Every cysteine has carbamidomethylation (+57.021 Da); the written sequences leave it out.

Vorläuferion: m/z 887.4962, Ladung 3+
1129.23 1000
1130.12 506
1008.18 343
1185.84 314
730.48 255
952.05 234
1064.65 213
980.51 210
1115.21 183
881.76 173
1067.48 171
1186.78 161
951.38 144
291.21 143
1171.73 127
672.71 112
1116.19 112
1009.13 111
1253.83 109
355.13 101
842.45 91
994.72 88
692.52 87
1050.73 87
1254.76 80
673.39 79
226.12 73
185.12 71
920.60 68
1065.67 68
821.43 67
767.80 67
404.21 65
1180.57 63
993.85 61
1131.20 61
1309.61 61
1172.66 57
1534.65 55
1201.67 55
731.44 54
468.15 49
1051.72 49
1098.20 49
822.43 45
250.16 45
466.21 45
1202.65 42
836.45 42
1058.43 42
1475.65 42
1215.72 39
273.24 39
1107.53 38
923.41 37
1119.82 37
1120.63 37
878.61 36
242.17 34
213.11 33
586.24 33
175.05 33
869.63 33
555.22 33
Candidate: IVSR(+10.01)PEELR(+10.01)EDDVGTGAGLLEIK(+8.01)K(+8.01)
Reliability: firm, 99%
Lower-ranked matches: none in contention
Mods: a heavy SILAC label on R4, a heavy SILAC label on R9, a heavy SILAC label on K23 and a heavy SILAC label on K24 | Molecular formula: C89[13C]24H194N20[15N]12O39 | Calculated mass: 2659.4630 Da | Precursor error: +1.4 ppm | Bond coverage: 11 of 23 | Protein: T-complex protein 1 subunit gamma (CCT3, P49368) | Position in protein: 331-354 | Species: Homo sapiens | Stretches of unproven order: I1-V2, S3-R4, P5-E6, L8-D12, V13-G18
Identified fragments: a(2) at 185.12, b(2) at 213.11, y(2) at 291.21, y(3) at 404.21, b(4) at 466.21, b(19)³⁺ or b(11)²⁺ at 672.71, b(6) at 692.52, b(12)²⁺ at 730.48, b(7) at 821.43, b(7) isotope at 822.43, y(8)-H2O at 869.63, b(16)-H2O²⁺ at 878.61, precursor-H2O³⁺ at 881.76, y(17)²⁺ at 920.60, b(18)²⁺ at 951.38, b(19)²⁺ at 1008.18, b(20)²⁺ at 1064.65, y(20)²⁺ at 1098.20, b(21)²⁺ at 1129.23, b(22)²⁺ at 1185.84, y(22)-H2O²⁺ at 1215.72, b(23)²⁺ at 1253.83

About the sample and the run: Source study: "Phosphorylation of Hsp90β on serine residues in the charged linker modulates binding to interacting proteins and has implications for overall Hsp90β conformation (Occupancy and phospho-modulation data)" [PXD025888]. The biological material was derived from Homo sapiens. Recorded on Orbitrap Fusion. Expect fragment mass errors of up to 0.5 m/z.